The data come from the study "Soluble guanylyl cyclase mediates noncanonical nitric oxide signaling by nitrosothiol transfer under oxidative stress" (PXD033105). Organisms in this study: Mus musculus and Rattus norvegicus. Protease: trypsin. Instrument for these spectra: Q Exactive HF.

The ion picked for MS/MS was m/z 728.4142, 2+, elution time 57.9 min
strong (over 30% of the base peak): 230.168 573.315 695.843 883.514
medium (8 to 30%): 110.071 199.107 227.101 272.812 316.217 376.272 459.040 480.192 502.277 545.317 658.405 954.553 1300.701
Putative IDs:
1) (+229.16)-GSQAPQGGPAK(+229.16), 90%
Modified residues: a TMT 6/10/11-plex tag on the N-terminus and a TMT 6/10/11-plex tag on K11; Elemental formula: C57[13C]8H108N16[15N]2O19; Precursor mass error: -7.5 ppm; Share of listed intensity explained: 66%; Bond coverage: 4 of 10; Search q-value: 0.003; Protein's organism: Rattus norvegicus; Measured neutral mass: 1454.814 Da; Stretches of unproven order: G1-Q3, P5-Q6, G7-A10
Identified fragments:
230.168: whole tag
376.272: y1
502.277: b3
545.317: a4
573.315: b4
658.405: y5
883.514: y7
954.553: y8